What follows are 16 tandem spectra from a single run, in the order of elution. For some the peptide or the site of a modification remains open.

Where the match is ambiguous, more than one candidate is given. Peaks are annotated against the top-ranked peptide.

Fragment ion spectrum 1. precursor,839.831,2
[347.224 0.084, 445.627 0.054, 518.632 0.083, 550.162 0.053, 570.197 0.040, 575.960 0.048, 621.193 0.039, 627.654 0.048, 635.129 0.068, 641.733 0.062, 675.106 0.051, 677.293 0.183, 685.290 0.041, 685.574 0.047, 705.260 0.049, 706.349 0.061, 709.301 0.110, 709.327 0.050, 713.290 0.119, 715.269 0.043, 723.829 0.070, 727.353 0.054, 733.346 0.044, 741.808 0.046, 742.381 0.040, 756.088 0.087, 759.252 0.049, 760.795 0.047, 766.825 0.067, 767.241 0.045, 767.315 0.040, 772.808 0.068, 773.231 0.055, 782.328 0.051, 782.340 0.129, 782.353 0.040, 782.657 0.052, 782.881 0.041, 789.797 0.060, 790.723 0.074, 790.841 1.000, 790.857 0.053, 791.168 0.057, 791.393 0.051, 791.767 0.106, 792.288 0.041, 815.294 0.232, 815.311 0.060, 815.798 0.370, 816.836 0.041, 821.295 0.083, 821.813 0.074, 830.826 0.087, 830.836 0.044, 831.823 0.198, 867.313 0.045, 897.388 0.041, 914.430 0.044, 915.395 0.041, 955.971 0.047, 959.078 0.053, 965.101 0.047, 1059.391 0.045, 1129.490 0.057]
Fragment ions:
mz,ion
790.841,parent-H3PO4^2
677.293,y13^2
830.826,parent-H2O^2
347.224,y3
1129.490,y11
550.162,b5
760.795,y14^2
685.290,y7
897.388,y9-NH3
Leading candidate: ASS(+79.97)HSSQTQGGGS(+79.97)VTK
Confidence: uncertain, 40%
Could also be: ASS(+79.97)HSSQTQGGGSVT(+79.97)K [outside chance, 10%]; ASS(+79.97)HSS(+79.97)QTQGGGSVTK [outside chance, 10%]; ASS(+79.97)HSSQT(+79.97)QGGGSVTK [outside chance, 10%]
The peaks do not settle the modification site.

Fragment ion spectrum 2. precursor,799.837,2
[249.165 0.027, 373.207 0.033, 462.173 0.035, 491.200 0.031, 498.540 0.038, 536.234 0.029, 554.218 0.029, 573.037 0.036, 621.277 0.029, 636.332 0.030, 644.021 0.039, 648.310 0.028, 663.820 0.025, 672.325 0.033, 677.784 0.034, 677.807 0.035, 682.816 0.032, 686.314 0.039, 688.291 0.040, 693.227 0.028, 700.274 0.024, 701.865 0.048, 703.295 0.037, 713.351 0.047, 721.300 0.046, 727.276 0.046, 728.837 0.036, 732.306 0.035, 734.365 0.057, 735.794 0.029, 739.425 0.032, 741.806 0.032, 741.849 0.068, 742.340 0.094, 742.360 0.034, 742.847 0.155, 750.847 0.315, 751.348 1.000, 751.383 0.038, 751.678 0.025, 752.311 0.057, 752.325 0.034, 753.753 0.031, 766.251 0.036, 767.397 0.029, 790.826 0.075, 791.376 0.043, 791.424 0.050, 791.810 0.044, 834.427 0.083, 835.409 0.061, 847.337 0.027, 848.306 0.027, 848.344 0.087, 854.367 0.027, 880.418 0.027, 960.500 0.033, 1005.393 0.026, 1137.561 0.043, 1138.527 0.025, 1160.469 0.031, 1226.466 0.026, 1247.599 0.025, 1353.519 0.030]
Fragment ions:
mz,ion
750.847,parent-H3PO4^2
790.826,parent-H2O^2
677.784,b12-H3PO4^2
752.325,y6
373.207,y3
554.218,y4
621.277,b6-H3PO4
847.337,b7
880.418,y7
1226.466,b10
Leading candidate: HS(+79.97)QAQSKPTT(+79.97)PEK
Confidence: uncertain, 40%
Could also be: HSQAQS(+79.97)KPTT(+79.97)PEK [uncertain, 40%]
The peaks do not settle the modification site.

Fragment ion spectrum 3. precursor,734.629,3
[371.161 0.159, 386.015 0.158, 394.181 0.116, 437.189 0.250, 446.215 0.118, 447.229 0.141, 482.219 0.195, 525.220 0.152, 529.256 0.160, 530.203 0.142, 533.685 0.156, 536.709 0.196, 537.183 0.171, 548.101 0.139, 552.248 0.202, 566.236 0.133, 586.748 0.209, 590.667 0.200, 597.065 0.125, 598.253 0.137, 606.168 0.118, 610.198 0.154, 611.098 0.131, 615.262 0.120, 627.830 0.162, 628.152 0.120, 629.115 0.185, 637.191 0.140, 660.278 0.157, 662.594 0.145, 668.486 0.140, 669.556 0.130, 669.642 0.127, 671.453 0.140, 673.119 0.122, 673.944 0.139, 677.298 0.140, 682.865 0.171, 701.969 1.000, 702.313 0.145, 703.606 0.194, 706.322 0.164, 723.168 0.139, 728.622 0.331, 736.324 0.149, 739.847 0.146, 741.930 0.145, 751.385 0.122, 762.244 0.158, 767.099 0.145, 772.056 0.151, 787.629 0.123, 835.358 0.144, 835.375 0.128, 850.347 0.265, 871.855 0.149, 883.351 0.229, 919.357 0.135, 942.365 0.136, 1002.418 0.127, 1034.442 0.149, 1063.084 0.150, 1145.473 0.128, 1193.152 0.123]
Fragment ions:
mz,ion
701.969,parent-H3PO4^3
728.622,parent-H2O^3
850.347,b7
437.189,b3
883.351,y16^2
447.229,y4
677.298,y6
942.365,b16^2
919.357,b8-H2O
1145.473,b10
Leading candidate: LRS(+79.97)PSNDSAHRS(+79.97)GDDQSGR
Confidence: uncertain, 45%
Could also be: LRS(+79.97)PSNDS(+79.97)AHRSGDDQSGR [outside chance, 30%]; LRS(+79.97)PSNDSAHRSGDDQS(+79.97)GR [outside chance, 5%]
The peaks do not settle the modification site.

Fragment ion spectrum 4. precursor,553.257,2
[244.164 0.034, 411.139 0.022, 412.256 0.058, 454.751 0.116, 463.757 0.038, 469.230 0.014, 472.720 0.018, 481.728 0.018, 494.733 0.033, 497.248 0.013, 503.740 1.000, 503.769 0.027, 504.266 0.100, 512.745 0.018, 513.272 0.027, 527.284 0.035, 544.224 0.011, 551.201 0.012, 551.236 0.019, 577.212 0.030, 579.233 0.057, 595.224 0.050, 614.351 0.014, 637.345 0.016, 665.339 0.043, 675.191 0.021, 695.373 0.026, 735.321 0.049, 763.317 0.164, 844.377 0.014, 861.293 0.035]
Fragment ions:
mz,ion
504.266,parent-H3PO4^2
579.233,b5
527.284,y5
695.373,y7
411.139,b3
551.236,a5
844.377,b8
Leading candidate: SRS(+79.97)PAPPADK
Confidence: uncertain, 60%
Could also be: S(+79.97)RSPAPPADK [outside chance, 30%]
The peaks do not settle the modification site.
Protein match: Nuclear receptor corepressor 2 (NCOR2, Q9Y618)
Organism: Homo sapiens

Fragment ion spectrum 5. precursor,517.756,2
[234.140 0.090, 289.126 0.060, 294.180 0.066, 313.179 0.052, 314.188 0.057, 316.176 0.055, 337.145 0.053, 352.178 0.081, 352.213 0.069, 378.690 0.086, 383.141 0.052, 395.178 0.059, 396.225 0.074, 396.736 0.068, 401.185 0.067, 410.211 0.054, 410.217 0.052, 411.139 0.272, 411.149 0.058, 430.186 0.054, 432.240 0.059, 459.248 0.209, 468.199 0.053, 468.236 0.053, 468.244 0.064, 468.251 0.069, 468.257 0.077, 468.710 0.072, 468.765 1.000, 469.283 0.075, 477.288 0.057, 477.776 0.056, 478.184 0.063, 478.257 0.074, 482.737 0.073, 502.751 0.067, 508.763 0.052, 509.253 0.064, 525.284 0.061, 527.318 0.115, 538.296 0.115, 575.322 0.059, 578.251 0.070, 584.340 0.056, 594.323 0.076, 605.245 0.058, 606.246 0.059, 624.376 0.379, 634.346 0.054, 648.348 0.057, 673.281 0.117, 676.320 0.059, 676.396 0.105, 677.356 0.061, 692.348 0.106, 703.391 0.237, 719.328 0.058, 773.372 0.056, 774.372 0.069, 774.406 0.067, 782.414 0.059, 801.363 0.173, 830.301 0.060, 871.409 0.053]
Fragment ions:
mz,ion
468.765,parent-H3PO4^2
624.376,y6
411.139,b3
703.391,b7-H3PO4
801.363,b7
527.318,y5
234.140,y2
401.185,b7^2
294.180,internal-PPV
605.245,b5
773.372,y7-H2O
383.141,a3
410.217,b4-H3PO4
Leading candidate: SRS(+79.97)PPPVSK
Confidence: favoured, 70%
Could also be: S(+79.97)RSPPPVSK [outside chance, 25%]
The peaks do not settle the modification site.
Protein match: Serine/arginine-rich splicing factor 2 (SRSF2, Q01130)
Organism: Homo sapiens

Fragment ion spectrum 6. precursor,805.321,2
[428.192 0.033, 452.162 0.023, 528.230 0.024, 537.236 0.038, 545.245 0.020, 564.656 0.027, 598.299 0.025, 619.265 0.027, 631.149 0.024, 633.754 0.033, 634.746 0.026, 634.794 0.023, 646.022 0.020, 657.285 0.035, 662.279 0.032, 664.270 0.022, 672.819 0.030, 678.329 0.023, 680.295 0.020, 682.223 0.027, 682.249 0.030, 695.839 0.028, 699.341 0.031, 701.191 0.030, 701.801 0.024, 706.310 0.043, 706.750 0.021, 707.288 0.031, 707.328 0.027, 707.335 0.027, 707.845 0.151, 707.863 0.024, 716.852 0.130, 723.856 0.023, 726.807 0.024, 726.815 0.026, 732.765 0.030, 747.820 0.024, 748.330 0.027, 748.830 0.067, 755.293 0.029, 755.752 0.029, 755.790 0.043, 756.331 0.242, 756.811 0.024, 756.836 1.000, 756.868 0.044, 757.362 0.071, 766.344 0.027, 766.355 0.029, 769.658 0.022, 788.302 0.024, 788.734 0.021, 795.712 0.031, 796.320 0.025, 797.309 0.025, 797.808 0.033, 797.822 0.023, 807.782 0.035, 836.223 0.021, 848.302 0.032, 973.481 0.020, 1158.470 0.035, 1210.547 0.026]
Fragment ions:
mz,ion
756.331,parent-H3PO4^2
1158.470,y12
848.302,y8
796.320,parent-H2O^2
452.162,b4
Leading candidate: GRAS(+79.97)PGGVSTSSS(+79.97)DGK
Confidence: outside chance, 25%
Could also be: GRAS(+79.97)PGGVS(+79.97)TSSSDGK [outside chance, 10%]; GRAS(+79.97)PGGVSTSS(+79.97)SDGK [outside chance, 10%]; GRAS(+79.97)PGGVSTS(+79.97)SSDGK [outside chance, 10%]
The peaks do not settle the modification site.

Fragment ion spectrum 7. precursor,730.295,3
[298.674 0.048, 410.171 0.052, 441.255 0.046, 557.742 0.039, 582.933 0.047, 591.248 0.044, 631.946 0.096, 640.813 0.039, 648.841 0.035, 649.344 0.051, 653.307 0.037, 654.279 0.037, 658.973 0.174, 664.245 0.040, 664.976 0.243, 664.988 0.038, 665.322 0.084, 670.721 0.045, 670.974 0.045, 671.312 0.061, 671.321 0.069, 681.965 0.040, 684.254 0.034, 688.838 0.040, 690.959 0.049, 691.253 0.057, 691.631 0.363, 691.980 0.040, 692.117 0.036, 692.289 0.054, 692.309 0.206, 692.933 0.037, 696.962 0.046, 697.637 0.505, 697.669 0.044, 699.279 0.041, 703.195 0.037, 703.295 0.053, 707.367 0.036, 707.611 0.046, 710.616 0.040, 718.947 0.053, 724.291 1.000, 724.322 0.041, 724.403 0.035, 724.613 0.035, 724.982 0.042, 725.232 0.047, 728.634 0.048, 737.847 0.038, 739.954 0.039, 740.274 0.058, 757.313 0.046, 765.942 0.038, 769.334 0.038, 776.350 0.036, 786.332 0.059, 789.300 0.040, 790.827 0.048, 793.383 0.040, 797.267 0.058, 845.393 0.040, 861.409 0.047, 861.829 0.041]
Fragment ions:
mz,ion
724.291,parent-H2O^3
697.637,parent-H3PO4^3
797.267,b14^2
649.344,y11^2 iso1
298.674,y5^2
441.255,y7^2
648.841,y11^2
724.613,parent-NH3^3
Leading candidate: EAAS(+79.97)S(+79.97)GDDSGRDREPPVQR
Confidence: uncertain, 50%
Could also be: EAAS(+79.97)SGDDS(+79.97)GRDREPPVQR [outside chance, 5%]
The peaks do not settle the modification site.

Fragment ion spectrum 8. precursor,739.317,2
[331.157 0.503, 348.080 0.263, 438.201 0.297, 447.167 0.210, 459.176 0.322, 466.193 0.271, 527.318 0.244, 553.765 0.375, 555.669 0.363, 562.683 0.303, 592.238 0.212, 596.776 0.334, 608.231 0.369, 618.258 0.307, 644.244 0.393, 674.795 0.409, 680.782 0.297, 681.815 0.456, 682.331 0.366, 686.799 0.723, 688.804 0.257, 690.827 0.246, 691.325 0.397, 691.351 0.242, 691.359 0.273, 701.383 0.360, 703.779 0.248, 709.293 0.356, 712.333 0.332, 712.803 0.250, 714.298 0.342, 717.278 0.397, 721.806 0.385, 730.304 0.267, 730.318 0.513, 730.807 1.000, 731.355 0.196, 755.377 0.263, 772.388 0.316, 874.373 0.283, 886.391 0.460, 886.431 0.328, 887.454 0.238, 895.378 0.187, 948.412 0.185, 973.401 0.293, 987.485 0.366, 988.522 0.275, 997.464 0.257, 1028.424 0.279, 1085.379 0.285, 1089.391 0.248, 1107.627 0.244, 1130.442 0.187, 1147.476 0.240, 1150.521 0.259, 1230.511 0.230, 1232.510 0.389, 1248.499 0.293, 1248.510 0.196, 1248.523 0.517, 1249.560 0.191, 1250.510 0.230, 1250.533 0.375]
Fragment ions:
mz,ion
730.807,parent-NH3^2
1248.523,y11
331.157,b3
886.391,y8
701.383,y7-H3PO4
712.333,y6
730.304,parent-H2O^2
1150.521,y11-H3PO4
688.804,y12^2
527.318,y5-H3PO4
1147.476,y10
1230.511,y11-H2O
592.238,b5
1130.442,y10-NH3
948.412,b9-H2O
Leading candidate: TQTC(+57.02)TSSSLS(+79.97)PTK
Confidence: favoured, 80%
Could also be: TQTC(+57.02)TSSSLSPT(+79.97)K [outside chance, 10%]
The peaks do not settle the modification site.
Protein match: E3 ubiquitin-protein ligase TRIM8 (TRIM8, Q9BZR9)
Organism: Homo sapiens

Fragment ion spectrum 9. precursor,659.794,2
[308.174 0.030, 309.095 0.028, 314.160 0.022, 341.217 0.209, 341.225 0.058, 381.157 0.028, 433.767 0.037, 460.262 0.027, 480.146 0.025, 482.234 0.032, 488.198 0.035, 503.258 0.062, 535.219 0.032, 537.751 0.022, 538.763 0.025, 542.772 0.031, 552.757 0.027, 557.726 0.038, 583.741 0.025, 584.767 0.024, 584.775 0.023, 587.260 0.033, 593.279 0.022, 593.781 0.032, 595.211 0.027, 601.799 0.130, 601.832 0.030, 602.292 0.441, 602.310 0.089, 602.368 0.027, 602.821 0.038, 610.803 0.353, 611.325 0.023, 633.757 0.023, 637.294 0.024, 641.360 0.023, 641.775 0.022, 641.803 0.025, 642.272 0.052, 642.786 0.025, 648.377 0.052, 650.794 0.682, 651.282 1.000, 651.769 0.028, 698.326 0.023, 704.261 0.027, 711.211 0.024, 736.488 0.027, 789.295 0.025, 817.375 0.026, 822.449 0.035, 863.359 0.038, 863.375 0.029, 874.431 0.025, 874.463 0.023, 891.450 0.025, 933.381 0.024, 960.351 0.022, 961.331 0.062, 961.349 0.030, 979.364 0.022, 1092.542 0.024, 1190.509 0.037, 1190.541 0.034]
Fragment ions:
mz,ion
651.282,parent-NH3^2
650.794,parent-H2O^2
610.803,parent-H3PO4^2
341.217,y3
503.258,y10-H3PO4^2
648.377,y6
1190.509,y11
822.449,y8
587.260,y11-NH3^2
308.174,internal-GLH
961.349,b9-NH3
711.211,b7-NH3
1092.542,y11-H3PO4
960.351,b9-H2O
537.751,b11-H3PO4^2
Leading candidate: QSNS(+79.97)SSGLHPPK
Confidence: probable, 85%
Could also be: QS(+79.97)NSSSGLHPPK [outside chance, 5%]
The peaks do not settle the modification site.
Molecular formula: C51H84N17O22P
Monoisotopic mass: 1317.5714 Da
Protein match: DmX-like protein 1 (DMXL1, Q9Y485)
Organism: Homo sapiens
Stretches of unproven order: S2-S4, G7-H9, P10-K12

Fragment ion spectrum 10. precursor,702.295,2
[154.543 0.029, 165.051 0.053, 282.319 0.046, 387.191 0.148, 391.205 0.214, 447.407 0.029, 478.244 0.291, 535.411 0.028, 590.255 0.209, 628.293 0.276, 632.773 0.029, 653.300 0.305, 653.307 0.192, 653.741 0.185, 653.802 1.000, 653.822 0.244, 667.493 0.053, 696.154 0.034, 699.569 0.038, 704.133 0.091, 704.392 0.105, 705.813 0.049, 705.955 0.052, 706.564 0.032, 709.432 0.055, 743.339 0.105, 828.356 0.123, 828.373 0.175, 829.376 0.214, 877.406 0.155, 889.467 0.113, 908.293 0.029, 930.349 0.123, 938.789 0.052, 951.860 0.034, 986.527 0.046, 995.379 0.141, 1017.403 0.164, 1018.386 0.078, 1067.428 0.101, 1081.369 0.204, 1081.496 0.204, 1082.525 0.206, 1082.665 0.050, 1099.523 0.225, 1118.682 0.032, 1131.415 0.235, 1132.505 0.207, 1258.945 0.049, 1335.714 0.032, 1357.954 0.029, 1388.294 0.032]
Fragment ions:
mz,ion
478.244,b5-H3PO4
1099.523,y10
391.205,b4-H3PO4
1081.496,y10-H2O
653.307,parent-H3PO4^2
828.373,y7
1017.403,b9
387.191,y3
Leading candidate: S(+79.97)HIASPSPC(+57.02)PDR
Confidence: favoured, 75%
Could also be: SHIAS(+79.97)PSPC(+57.02)PDR [outside chance, 15%]
The peaks do not settle the modification site.
Protein match: Centriole and centriolar satellite protein OFD1 (OFD1, O75665)
Organism: Homo sapiens

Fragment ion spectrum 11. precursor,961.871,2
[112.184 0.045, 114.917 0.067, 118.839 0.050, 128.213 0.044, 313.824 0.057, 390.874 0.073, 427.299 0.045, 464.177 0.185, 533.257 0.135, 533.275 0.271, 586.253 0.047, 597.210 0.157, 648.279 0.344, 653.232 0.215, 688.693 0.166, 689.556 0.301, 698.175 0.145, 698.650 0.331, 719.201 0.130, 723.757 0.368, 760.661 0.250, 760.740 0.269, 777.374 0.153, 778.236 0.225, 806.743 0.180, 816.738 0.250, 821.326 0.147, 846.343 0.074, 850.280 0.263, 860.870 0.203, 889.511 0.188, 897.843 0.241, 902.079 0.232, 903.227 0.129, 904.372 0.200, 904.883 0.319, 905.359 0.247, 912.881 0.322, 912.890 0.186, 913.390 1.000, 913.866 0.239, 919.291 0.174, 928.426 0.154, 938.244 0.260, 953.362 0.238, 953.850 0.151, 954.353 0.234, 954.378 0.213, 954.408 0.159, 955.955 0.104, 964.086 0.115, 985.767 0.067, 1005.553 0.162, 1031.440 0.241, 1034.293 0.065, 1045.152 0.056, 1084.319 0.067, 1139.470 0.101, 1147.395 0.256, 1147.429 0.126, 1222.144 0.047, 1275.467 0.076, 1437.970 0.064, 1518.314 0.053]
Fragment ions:
mz,ion
648.279,y5
1147.395,b9
953.362,parent-NH3^2
653.232,b5
912.890,parent-H3PO4^2
919.291,b7
821.326,b7-H3PO4
533.257,y4
1275.467,b10
Leading candidate: NKS(+79.97)NES(+79.97)VDIQDQEEK
Confidence: probable, 90%
Molecular formula: C70H117N21O38P2
Monoisotopic mass: 1921.7344 Da
Protein match: Telomere-associated protein RIF1 (RIF1, Q5UIP0)
Organism: Homo sapiens
Stretches of unproven order: N1-E5, S6-V7, D8-I9, Q12-K15

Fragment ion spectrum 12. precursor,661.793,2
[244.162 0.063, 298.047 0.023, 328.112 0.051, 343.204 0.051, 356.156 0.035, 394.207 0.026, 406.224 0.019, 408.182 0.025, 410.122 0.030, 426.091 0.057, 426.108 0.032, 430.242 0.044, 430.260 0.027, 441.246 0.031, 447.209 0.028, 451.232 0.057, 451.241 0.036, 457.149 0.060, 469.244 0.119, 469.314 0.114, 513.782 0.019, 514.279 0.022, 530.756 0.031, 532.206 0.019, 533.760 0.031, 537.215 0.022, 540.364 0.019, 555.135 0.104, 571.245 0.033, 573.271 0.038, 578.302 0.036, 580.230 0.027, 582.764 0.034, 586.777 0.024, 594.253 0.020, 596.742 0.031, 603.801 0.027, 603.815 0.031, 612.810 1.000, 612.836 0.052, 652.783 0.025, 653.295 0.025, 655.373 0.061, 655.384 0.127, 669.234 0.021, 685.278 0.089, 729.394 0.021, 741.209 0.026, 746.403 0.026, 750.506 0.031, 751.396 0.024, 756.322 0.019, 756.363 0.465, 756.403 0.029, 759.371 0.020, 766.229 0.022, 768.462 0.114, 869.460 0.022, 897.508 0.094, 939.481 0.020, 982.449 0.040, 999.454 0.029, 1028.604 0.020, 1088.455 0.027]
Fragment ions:
mz,ion
612.810,parent-H3PO4^2
756.363,y7
469.244,b5-H3PO4
343.204,y3
430.242,y4
356.156,b4-H3PO4
582.764,y10^2
533.760,y10-H3PO4^2
652.783,parent-H2O^2
869.460,y8
Leading candidate: GTQS(+79.97)IPNDSPAR
Confidence: probable, 90%
Molecular formula: C50H84N17O23P
Monoisotopic mass: 1321.5664 Da
Protein match: Coordinator of PRMT5 and differentiation stimulator (COPRS, Q9NQ92)
Organism: Homo sapiens
Stretches of unproven order: G1-T2, Q3-S4, P6-D8, P10-R12

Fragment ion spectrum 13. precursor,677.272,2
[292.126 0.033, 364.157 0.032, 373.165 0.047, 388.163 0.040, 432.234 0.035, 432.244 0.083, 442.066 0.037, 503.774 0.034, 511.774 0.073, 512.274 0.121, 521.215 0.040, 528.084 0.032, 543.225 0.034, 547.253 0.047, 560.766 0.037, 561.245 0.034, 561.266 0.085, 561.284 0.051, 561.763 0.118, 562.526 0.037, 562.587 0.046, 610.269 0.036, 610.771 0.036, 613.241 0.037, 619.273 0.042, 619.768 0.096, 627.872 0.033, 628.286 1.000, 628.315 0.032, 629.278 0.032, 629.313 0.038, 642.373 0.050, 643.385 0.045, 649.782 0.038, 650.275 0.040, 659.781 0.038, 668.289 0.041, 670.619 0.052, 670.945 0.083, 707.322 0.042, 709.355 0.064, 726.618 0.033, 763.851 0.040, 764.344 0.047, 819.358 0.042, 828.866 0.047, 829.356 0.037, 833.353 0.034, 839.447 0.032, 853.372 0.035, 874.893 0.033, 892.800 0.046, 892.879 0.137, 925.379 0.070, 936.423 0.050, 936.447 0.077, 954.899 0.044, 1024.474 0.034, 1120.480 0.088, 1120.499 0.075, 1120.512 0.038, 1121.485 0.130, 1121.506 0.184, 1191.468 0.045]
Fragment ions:
mz,ion
628.286,parent-H3PO4^2
432.244,y4
936.447,y9
925.379,b9-H3PO4
561.284,y5
Leading candidate: YS(+79.97)SGGNFETPSK
Confidence: uncertain, 45%
Could also be: YSS(+79.97)GGNFETPSK [uncertain, 40%]
The peaks do not settle the modification site.
Protein match: Occludin (OCLN, Q16625)
Organism: Homo sapiens

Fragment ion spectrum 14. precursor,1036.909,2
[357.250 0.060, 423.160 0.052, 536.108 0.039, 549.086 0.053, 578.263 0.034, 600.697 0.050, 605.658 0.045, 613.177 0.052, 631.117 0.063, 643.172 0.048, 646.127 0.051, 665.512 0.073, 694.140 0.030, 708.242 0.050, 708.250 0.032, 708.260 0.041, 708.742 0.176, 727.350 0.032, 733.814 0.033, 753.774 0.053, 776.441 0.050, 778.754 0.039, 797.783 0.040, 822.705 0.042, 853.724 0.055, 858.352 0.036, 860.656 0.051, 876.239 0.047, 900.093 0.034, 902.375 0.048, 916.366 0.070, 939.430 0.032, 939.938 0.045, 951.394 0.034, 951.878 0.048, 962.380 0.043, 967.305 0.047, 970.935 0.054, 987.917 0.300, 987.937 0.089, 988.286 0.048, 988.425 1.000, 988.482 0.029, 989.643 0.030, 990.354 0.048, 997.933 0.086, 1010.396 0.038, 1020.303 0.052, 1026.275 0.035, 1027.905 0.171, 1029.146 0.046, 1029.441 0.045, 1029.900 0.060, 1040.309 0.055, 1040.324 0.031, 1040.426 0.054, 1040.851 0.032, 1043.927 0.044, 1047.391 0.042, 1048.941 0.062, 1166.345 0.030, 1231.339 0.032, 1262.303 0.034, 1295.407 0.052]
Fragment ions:
mz,ion
988.425,b10-H3PO4
987.917,parent-H3PO4^2
1027.905,parent-H2O^2
357.250,y3
902.375,b9-NH3
858.352,y6
Leading candidate: TASETRSEGS(+79.97)EY(+79.97)EEIPK
Confidence: outside chance, 10%
Could also be: TASETRS(+79.97)EGS(+79.97)EYEEIPK [outside chance, 5%]; TASETRS(+79.97)EGSEY(+79.97)EEIPK [outside chance, 5%]; T(+79.97)ASETRSEGSEY(+79.97)EEIPK [outside chance, 5%]
The peaks do not settle the modification site.

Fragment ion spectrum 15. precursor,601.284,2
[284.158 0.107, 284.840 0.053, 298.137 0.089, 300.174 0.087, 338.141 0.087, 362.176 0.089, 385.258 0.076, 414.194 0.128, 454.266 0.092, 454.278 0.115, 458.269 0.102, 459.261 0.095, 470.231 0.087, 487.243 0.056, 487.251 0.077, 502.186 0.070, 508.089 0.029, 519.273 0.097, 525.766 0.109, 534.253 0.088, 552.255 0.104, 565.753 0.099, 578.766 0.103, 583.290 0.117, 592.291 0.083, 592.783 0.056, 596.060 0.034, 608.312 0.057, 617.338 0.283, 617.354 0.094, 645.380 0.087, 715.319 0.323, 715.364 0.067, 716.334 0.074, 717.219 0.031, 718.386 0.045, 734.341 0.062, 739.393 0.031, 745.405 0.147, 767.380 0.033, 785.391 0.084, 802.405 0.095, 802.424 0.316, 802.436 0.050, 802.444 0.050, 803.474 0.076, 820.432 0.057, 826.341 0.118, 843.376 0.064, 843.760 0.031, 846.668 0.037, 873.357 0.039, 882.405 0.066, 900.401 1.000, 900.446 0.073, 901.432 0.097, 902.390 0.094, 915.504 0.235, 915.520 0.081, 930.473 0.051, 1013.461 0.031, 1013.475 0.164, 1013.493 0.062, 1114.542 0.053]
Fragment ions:
mz,ion
900.401,y7
715.319,y5
802.424,y7-H3PO4
617.338,y5-H3PO4
915.504,y8-H3PO4
1013.475,y8
745.405,y6-H3PO4
826.341,y6-NH3
454.278,y4-H3PO4
284.158,b3-H2O
552.255,y4
470.231,b5-NH3
487.251,b5
385.258,y3
843.376,y6
1114.542,y9
Leading candidate: STLGQYS(+79.97)PLR
Confidence: secure, 99%
Molecular formula: C49H81N14O19P
Monoisotopic mass: 1200.5540 Da
Protein match: Cilia- and flagella-associated protein 97 (CFAP97, Q9P2B7)
Organism: Homo sapiens
Stretches of unproven order: P8-R10

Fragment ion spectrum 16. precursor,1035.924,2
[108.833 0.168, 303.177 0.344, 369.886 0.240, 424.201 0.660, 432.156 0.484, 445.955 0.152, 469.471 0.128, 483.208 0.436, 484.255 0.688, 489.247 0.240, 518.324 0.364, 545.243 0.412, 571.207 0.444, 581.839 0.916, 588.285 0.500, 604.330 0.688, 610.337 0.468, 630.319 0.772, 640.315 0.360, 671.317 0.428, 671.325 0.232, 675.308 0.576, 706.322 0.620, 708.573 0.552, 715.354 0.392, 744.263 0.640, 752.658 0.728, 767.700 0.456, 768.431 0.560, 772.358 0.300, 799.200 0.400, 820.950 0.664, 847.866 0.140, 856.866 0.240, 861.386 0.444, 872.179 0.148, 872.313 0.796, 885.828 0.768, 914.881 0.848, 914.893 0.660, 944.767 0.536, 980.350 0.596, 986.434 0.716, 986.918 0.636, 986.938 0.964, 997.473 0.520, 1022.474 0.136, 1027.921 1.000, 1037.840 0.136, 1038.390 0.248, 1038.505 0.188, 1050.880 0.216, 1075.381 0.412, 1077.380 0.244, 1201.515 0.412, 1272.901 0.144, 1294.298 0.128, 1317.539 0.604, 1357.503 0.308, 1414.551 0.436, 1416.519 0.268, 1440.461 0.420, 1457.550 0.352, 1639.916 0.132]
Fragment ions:
mz,ion
986.938,parent-H3PO4^2
872.313,y7
997.473,b11
432.156,b5
545.243,b6
1201.515,y11-H3PO4
715.354,b8
640.315,b7-H2O
303.177,y2
772.358,b9
489.247,y4
Leading candidate: GADGMILGGPQSDSDT(+79.97)DAQR
Confidence: uncertain, 55%
Could also be: GADGMILGGPQSDS(+79.97)DTDAQR [outside chance, 30%]
The peaks do not settle the modification site.
Protein match: ATPase family gene 2 protein homolog A (AFG2A, Q8NB90)
Organism: Homo sapiens

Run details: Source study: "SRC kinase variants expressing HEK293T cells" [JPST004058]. Sample species: Homo sapiens. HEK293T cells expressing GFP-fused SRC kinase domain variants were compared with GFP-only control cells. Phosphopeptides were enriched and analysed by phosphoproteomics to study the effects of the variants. Sample conditions: strain: HEK293T; material: cell lysate; extract: TiO2 phosphopeptide enrichment; genotype: GFP only (control). Protease for the digest: trypsin.